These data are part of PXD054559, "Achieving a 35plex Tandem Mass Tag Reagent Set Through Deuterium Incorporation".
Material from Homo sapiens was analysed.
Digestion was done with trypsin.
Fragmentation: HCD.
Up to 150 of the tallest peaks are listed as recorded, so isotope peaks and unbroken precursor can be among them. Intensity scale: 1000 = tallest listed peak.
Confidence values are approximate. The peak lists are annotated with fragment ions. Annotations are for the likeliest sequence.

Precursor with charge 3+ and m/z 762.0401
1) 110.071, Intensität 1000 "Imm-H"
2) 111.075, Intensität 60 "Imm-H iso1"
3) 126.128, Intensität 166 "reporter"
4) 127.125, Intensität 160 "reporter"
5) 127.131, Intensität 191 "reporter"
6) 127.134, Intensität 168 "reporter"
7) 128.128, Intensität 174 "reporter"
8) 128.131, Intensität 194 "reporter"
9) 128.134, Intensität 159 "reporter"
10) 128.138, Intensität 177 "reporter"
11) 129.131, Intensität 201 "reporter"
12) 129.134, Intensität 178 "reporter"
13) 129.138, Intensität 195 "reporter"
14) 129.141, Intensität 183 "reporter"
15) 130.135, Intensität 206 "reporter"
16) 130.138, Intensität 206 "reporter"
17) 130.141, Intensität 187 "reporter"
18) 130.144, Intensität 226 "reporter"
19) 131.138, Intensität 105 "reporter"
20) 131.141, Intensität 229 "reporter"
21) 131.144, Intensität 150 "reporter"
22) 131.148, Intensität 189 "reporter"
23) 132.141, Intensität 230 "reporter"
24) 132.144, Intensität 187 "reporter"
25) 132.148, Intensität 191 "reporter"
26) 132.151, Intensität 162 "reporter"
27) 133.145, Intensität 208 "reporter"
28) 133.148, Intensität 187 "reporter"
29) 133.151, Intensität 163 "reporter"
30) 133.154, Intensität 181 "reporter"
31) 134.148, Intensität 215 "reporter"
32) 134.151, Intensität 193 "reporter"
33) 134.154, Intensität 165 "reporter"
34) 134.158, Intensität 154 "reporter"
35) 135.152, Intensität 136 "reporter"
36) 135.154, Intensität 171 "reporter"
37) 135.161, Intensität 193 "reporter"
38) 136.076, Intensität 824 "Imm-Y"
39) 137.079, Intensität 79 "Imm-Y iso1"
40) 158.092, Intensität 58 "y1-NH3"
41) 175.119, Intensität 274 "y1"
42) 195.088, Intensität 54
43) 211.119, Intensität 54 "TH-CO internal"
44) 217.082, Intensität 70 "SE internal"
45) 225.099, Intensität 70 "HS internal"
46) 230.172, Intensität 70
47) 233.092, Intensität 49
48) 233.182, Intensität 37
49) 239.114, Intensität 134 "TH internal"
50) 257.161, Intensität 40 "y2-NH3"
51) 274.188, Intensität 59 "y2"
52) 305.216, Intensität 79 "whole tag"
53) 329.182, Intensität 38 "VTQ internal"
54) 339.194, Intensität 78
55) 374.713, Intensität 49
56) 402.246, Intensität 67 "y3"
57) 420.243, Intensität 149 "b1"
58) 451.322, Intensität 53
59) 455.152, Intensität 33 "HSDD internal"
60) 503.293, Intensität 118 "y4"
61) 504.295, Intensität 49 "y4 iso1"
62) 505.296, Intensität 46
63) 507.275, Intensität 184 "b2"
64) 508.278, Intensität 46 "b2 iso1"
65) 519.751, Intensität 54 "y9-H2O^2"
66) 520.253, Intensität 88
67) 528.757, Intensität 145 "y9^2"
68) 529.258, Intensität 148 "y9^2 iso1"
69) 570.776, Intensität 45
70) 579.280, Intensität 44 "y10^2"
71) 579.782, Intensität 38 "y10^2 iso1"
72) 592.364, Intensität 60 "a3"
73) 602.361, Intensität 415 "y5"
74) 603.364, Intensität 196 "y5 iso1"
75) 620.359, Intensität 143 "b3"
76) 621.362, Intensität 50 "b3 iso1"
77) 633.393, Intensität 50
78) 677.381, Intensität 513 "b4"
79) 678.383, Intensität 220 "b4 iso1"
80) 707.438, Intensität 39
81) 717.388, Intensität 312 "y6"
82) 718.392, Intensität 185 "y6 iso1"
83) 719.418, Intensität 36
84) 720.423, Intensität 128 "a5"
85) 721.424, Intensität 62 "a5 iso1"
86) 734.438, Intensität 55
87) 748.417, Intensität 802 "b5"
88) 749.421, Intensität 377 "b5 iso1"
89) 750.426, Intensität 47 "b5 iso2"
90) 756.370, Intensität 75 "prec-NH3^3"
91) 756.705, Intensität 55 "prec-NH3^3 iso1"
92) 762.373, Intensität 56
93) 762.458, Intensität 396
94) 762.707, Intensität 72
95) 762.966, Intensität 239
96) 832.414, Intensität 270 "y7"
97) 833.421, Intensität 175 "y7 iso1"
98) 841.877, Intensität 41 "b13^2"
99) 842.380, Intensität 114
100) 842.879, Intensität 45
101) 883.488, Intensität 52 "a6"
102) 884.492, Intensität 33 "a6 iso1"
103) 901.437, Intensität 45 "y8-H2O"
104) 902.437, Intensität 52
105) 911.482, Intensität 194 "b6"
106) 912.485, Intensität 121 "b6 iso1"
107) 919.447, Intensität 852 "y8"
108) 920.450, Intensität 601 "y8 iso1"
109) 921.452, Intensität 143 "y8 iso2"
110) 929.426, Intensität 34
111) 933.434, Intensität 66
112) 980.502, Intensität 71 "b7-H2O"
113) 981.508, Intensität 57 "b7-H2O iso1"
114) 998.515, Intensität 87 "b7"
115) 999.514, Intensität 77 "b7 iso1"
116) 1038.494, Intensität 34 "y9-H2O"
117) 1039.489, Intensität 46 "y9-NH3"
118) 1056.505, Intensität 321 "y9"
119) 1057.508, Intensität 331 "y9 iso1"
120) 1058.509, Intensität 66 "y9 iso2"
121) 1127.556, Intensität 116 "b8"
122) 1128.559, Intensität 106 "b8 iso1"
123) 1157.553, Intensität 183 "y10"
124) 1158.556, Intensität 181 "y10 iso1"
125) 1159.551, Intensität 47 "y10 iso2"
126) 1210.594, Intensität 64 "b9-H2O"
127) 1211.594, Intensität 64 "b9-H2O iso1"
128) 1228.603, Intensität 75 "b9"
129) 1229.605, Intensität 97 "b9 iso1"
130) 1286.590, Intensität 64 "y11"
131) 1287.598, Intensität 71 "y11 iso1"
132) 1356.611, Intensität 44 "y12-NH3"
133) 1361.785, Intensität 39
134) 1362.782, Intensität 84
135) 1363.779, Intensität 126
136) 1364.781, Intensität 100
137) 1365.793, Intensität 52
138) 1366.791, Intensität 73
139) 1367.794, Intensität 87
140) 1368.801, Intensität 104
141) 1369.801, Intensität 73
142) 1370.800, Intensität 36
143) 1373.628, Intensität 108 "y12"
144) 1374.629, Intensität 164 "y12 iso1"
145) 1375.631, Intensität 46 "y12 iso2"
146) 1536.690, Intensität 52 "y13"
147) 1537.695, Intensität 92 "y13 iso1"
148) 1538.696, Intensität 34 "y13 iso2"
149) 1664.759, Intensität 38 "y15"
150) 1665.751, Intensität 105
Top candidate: [TMTpro]-DSLGAYSETHSDDVTQVR
Confidence: 99%
Close rivals: none
Chemical formula: C89[13C]7H151N25[15N]2O37
Calculated mass: 2283.0940 Da
Share of listed intensity explained: 88%
Bond coverage: 17 of 17
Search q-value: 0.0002
Taxon: Homo sapiens
Measured neutral mass: 2283.098 Da
Order not fixed by the main ion series: none